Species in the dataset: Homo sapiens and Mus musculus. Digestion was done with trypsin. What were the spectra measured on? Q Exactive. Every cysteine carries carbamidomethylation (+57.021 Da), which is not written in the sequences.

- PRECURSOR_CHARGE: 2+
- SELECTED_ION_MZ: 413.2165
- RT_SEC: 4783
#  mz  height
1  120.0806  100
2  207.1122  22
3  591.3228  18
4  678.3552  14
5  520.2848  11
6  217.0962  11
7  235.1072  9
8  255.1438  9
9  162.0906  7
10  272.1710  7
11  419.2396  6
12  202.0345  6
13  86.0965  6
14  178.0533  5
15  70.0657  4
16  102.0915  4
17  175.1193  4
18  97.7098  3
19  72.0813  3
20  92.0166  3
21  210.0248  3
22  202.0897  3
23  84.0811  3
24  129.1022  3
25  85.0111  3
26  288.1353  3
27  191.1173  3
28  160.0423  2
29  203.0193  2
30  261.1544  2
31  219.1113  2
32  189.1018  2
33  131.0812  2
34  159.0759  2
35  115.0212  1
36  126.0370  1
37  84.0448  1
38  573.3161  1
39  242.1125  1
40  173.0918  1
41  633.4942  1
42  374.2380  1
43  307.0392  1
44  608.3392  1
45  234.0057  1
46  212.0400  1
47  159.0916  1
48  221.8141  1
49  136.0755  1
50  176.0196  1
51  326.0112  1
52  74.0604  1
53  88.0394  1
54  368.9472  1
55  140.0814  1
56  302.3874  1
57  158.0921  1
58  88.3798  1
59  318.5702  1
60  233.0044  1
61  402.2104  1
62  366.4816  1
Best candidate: FSATFPR
Estimated confidence: 0.99
Formula: C39H56N10O10
Calculated mass: 824.4181 Da
Mass error: +0.4 ppm
Intensity explained: 70%
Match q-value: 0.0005
Precursor neutral mass: 824.418 Da
Specificity: one end was not made by the enzyme
Order not shown by the fragments: none
Identified fragments:
| m/z | ion |
|---|---|
| 70.0657 | imm P |
| 74.0604 | imm T |
| 120.0806 | imm F |
| 131.0812 | internal-SA-CO |
| 158.0921 | y1-NH3 |
| 159.0759 | internal-SA |
| 173.0918 | internal-AT |
| 175.1193 | y1 |
| 207.1122 | a2 |
| 217.0962 | b2-H2O |
| 235.1072 | b2 |
| 255.1438 | y2-NH3 |
| 272.1710 | y2 |
| 288.1353 | b3-H2O |
| 402.2104 | y3-NH3 |
| 419.2396 | y3 |
| 520.2848 | y4 |
| 573.3161 | y5-H2O |
| 591.3228 | y5 |
| 678.3552 | y6 |